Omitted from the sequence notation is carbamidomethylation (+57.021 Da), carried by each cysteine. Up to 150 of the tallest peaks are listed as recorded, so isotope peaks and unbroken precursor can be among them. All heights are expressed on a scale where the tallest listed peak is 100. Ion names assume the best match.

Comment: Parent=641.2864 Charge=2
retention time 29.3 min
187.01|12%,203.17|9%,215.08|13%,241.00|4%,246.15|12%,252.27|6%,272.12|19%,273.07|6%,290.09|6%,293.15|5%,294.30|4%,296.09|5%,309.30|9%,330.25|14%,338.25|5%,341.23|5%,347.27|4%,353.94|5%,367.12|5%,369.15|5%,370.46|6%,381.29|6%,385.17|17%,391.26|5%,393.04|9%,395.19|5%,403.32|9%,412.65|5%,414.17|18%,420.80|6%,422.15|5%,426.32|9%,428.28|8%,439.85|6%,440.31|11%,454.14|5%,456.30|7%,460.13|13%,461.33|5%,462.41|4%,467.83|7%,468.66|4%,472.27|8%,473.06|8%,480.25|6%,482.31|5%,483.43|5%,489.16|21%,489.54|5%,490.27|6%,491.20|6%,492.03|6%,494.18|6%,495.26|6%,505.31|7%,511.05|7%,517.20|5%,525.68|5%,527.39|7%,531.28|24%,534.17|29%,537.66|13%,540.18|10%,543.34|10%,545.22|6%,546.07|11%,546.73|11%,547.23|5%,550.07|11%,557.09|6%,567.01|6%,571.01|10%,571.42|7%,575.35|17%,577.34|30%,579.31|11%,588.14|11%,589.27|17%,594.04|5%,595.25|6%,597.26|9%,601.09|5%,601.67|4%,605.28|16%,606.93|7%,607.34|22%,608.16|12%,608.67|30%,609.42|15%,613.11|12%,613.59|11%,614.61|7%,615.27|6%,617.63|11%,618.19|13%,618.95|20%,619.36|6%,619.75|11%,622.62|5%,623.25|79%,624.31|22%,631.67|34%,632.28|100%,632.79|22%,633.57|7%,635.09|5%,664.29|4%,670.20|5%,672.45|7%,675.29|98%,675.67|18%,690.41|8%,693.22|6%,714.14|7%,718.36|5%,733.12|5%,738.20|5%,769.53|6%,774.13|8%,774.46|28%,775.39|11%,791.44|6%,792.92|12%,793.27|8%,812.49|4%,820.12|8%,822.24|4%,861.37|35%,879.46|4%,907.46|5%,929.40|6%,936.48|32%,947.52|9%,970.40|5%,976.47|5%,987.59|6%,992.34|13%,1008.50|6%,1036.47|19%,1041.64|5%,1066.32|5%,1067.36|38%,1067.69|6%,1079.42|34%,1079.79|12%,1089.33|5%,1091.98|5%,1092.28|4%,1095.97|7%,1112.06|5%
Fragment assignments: 246.15 y2, 489.16 y4, 618.19 y5, 675.29 y6, 774.46 y7, 861.37 y8, 992.34 y9, 1079.42 y10, 203.17 b2, 290.09 b3, 607.34 b6, 664.29 b7, 793.27 b8, 1036.47 b10, 472.27 y4-NH3, 272.12 b3-H2O, 403.32 b4-H2O, 589.27 b6-H2O, 480.25 a5, 632.28 parent-H2O 2+
Sequence: TTSMSVGEDQAR (confidence 99%)
Mods: none; Precursor error: -6.6 ppm; Share of listed intensity explained: 28%; Cleavages seen: 8 of 11; Protein's organism: Prymnesium parvum; Precursor neutral mass: 1280.558 Da; Order not shown by the fragments: D9-Q10, A11-R12

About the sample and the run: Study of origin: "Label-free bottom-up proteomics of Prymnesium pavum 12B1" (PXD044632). Species: Prymnesium parvum. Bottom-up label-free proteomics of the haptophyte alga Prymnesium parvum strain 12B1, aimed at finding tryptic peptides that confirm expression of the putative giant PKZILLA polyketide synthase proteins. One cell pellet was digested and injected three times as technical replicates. Sample details: strain: 12B1; material: lyophilized cell pellet; extract: tryptic peptides (urea/SDS lysate). Protein digestion was performed with trypsin. The mass spectrometer used was Orbitrap Fusion, with CID as the fragmentation method. Fragment m/z values are accurate only to about 0.5.